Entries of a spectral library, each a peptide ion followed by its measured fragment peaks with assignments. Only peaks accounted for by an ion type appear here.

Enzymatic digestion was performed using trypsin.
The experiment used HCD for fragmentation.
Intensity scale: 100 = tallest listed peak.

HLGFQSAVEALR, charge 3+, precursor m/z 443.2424
101.0708 20 imm. Q
102.0549 10 imm. E
110.0710 43 imm. H
112.0867 4 imm. R-NH3
120.0804 52 imm. F
131.0809 8 SA-CO internal
141.0651 3 SA-H2O internal
143.1173 44 LG-CO internal
157.1328 6 AL-CO internal
158.0918 11 y1-NH3
159.0758 7 SA internal
171.1121 11 LG internal
175.1182 53 y1
185.1278 7 AL internal
201.0861 6 EA internal
201.1225 11 VE-CO internal
223.1543 20 a2
229.1163 11 VE internal
251.1488 43 b2
271.1747 12 y2-NH3
288.2013 11 y2
290.1593 9 b3-H2O
292.1518 7 b5 2+
294.1782 5 y5 2+
300.1526 7 AVE internal
308.1701 21 b3
326.6621 36 b6-H2O 2+
335.6668 3 b6 2+
342.2117 6 y3-NH3
359.2381 46 y3
362.1799 4 b7-H2O 2+
427.2430 13 a4
455.2377 38 b4
470.2704 11 y4-H2O
488.2802 100 y4
583.2957 19 b5
587.3483 79 y5
642.3324 2 a6
652.3168 33 b6-H2O
658.3851 21 y6
670.3268 15 b6
713.3678 2 a7
723.3525 9 b7-H2O
741.3642 13 b7
745.4163 25 y7
Match probability: 99%

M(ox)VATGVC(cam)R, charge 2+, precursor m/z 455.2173
72.0814 32 imm. V
74.0606 60 imm. T
112.0871 5 imm. R-NH3
133.0430 2 imm. C(cam)
158.0923 24 y1-NH3
175.1188 19 y1
183.1129 7 b2-CH4SO
219.1160 100 a2
247.1108 26 b2
254.1496 11 b3-CH4SO
318.1210 5 y2-NH3
318.1517 16 b3
335.1495 6 y2
423.2171 17 precursor-CH4SO 2+
434.2164 4 y3
446.7047 5 precursor-NH3 2+
491.2389 21 y4
592.2864 40 y5
645.3144 6 y6-H2O
646.3026 3 y6-NH3
663.3236 73 y6
762.3921 8 y7
Match probability: 99%

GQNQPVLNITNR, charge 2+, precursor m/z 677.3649
101.0709 4 imm. Q
158.0917 3 a2
168.0761 1 b2-H2O
169.0601 17 b2-NH3
169.1329 5 PV-CO internal
175.1182 8 y1
186.0865 47 b2
197.1277 4 PV internal
215.1130 2 QN-CO internal
228.1331 3 LN internal
243.1077 24 QN internal
272.1339 3 a3
282.1181 4 b3-H2O
283.1021 12 b3-NH3
289.1602 4 y2
300.1286 17 b3
310.2105 1 PVL internal
373.1787 1 y3-NH3
390.2075 12 y3
410.1769 1 b4-H2O
411.1599 6 b4-NH3
424.2536 3 PVLN internal
428.1877 7 b4
463.7725 6 y8 2+
503.2914 7 y4
518.7968 4 y9-H2O 2+
537.3373 1 PVLNI internal
600.3077 2 y5-NH3
617.3339 17 y5
713.3969 1 y6-NH3
730.4170 18 y6
829.4855 9 y7
908.5258 1 y8-H2O
909.5131 5 y8-NH3
926.5377 100 y8
1037.5693 4 y9-NH3
1054.5969 6 y9
1151.6119 3 y10-NH3
1168.6382 8 y10
Match probability: 99%

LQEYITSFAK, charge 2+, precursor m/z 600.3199
84.0445 11 imm. E-H2O
84.0809 15 imm. K-NH3
86.0966 100 imm. L/I
101.0709 12 imm. Q
102.0549 4 imm. E
120.0805 21 imm. F
129.1019 24 y1-H2O
130.0860 6 y1-NH3
136.0752 30 imm. Y
147.1122 9 y1
200.1385 19 y2-H2O
201.1227 4 y2-NH3
214.1536 4 a2
218.1490 3 y2
225.1220 6 b2-NH3
242.1488 14 b2
365.2183 2 y3
371.1917 2 b3
452.2472 3 y4
534.7693 3 y9-H2O 2+
553.2957 6 y5
666.3815 4 y6
829.4388 4 y7
958.4832 8 y8
1069.5123 2 y9-NH3
Match probability: 99%